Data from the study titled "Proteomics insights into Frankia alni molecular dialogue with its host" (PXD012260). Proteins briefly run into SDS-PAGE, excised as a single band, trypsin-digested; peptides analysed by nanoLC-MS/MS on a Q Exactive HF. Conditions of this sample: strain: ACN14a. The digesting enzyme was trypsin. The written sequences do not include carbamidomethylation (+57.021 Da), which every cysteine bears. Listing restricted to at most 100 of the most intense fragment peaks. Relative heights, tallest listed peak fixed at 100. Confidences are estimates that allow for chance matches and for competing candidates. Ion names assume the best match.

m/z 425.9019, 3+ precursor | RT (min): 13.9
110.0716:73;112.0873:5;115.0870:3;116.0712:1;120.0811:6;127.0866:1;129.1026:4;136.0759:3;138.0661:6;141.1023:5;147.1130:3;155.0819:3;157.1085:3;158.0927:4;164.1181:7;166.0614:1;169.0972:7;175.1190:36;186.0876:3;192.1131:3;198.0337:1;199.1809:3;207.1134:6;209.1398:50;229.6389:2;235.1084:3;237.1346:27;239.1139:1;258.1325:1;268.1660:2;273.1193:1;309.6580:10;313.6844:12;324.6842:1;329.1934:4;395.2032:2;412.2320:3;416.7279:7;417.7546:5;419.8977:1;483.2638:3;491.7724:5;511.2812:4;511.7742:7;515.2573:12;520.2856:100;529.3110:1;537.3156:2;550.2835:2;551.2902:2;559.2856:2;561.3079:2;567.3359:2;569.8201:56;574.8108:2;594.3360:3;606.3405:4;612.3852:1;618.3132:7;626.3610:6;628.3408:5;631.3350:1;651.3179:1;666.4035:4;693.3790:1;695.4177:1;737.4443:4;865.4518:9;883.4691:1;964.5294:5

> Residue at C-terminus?
It is arginine (R).

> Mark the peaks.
{"y1 +R": 175.1190, "y4 +PQD": 515.2573, "y4^2": 258.1325, "y5 +L": 628.3408, "y8^2 +PTR": 491.7724, "y9^2 +G": 520.2856, "y10^2 +V": 569.8201, "b2 +HV": 237.1346, "b6^2": 324.6842, "b10^2": 551.2902, "y1-18": 157.1085, "y1-17": 158.0927, "y2-17": 273.1193, "y8-18": 964.5294, "y8-17^2": 483.2638, "y9-18^2": 511.2812, "y9-17^2": 511.7742, "y10-17^2": 561.3079, "b6-17": 631.3350, "a2": 209.1398, "parent-18^3": 419.8977, "int GP-28": 127.0866, "int GP": 155.0819, "int GPTR": 412.2320, "immonium H": 110.0716, "immonium R-17": 112.0873}

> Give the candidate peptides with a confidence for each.
HVGPTRLPQDR
Confidence: 99%
Next best: none found

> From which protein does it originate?
TIGR02453 family protein (FRAAL1804, Q0RPS5), residues 209 to 219.

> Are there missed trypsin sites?
1 missed, following R6.

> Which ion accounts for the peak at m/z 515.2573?
The identity of the m/z 515.2573 peak is y4: the last 4 residues (PQDR), charge 1+.